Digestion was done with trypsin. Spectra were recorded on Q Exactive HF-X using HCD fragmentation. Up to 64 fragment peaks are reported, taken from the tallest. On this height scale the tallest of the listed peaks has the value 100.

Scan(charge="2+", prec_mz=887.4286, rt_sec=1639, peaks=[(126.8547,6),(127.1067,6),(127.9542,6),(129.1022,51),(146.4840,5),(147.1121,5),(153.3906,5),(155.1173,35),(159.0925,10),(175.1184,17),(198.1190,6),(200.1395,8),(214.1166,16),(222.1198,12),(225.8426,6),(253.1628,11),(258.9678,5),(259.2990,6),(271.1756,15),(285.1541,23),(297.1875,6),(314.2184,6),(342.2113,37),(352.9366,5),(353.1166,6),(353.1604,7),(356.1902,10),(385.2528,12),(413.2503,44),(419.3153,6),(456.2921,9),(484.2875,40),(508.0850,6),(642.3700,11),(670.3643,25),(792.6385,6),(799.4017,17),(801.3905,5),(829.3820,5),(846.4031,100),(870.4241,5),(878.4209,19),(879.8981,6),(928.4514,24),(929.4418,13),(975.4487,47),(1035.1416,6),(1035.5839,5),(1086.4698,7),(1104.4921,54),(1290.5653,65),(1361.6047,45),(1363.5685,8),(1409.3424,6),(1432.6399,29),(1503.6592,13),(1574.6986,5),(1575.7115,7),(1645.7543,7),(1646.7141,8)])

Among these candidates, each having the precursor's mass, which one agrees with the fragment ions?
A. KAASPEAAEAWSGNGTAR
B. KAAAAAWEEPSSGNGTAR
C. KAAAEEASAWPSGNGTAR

Result: B, KAAAAAWEEPSSGNGTAR. Matched b and y ions per candidate: 6 for A, 18 for B and 8 for C.

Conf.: firm
Peak labels:
y9	846.4031
y12	1290.5653
y11	1104.4921
y10	975.4487
y13	1361.6047
b5	413.2503
b6	484.2875
b4	342.2113
y14	1432.6399
b7	670.3643
b9	928.4514
internal-AAAA	285.1541
p-18^2+	878.4209
b8	799.4017
y1	175.1184
internal-AAA	214.1166
b3	271.1756
y15	1503.6592
a5	385.2528
a7	642.3700
b3-18	253.1628
immonium W	159.0925
a6	456.2921
b2	200.1395
y11-18	1086.4698
y16 iso1	1575.7115
y17	1645.7543
a4	314.2184
y16	1574.6986
y9-17	829.3820